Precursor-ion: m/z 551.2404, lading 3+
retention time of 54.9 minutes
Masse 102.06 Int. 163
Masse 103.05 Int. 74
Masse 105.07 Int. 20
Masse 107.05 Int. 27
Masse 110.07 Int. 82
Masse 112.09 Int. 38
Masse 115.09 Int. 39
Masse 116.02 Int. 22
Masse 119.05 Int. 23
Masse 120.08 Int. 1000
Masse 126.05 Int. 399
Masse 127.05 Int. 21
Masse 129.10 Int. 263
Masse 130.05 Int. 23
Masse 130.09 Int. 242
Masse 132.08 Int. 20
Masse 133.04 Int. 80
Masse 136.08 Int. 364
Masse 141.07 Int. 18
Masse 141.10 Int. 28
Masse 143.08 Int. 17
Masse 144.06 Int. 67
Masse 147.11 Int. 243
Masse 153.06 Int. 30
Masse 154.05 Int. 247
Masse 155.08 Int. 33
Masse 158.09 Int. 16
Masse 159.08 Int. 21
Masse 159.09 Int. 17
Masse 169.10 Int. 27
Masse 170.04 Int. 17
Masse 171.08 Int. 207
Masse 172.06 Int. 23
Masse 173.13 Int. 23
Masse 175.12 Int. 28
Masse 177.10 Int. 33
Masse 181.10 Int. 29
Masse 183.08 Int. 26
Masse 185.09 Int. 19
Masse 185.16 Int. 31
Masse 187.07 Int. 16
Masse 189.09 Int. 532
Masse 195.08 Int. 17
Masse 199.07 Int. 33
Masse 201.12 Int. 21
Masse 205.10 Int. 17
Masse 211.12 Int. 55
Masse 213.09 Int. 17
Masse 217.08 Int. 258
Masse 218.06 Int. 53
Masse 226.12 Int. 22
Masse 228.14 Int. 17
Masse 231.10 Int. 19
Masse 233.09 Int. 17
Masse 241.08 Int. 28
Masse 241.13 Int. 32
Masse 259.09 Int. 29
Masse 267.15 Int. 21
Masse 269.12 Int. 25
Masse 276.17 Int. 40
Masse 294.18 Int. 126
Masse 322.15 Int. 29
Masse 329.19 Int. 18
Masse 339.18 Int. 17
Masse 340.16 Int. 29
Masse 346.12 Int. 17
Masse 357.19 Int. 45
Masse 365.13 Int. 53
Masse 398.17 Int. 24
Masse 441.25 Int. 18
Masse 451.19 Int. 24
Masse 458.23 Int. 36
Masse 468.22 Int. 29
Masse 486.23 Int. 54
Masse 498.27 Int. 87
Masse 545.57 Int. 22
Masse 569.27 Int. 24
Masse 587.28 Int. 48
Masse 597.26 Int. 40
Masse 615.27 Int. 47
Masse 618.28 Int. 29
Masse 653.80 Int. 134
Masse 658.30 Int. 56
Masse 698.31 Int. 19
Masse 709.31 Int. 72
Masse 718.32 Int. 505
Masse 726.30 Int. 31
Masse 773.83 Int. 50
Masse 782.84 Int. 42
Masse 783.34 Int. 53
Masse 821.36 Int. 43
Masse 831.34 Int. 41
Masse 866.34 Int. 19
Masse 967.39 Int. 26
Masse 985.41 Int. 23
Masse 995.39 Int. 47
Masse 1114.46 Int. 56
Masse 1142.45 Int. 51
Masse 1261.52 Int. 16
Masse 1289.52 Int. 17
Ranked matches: {"SEEAREEYC[Carbamidomethyl]GFFK": "confident, 99%"}
Modifications: carbamidomethylation on C9; Chemical formula: C72H102N18O25S; Theoretical neutral mass: 1650.6984 Da; Error: +0.6 ppm; Explained intensity: 66%; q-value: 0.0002; Observed mass: 1650.699 Da; Order not shown by the fragments: R5-E7
Fragment ions:
102.06	imm E
112.09	imm R-NH3
120.08	imm F
129.10	y(1)-H2O
130.09	y(1)-NH3
133.04	imm C(cam)
136.08	imm Y
147.11	y(1)
177.10	GF-CO internal
189.09	a(2)
199.07	b(2)-H2O
205.10	GF internal
217.08	b(2)
218.06	C[Carbamidomethyl]G internal
228.14	AR internal
231.10	EE-CO internal
241.08	EE-H2O internal
259.09	EE internal
276.17	y(2)-H2O
294.18	y(2)
339.18	EAR-H2O internal
346.12	b(3)
357.19	EAR internal
365.13	C[Carbamidomethyl]GF internal
441.25	y(3)
486.23	EEAR internal
498.27	y(4)
545.57	precursor-NH3 3+
618.28	y(9) 2+
653.80	y(10) 2+
658.30	y(5)
709.31	y(11)-H2O 2+
718.32	y(11) 2+
773.83	y(12)-H2O 2+
782.84	y(12) 2+
783.34	y(12) 2+ M+1
821.36	y(6)
831.34	b(7)

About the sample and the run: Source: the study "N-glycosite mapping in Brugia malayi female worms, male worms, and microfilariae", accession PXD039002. Source species: Brugia malayi. Sample details: material: microfilariae; time: microfilariae; treatment: PNGase F deglycosylation in 18O water; extract: total tryptic peptides (no enrichment). Digestion of the proteins employed trypsin. Instrument: Q Exactive, HCD.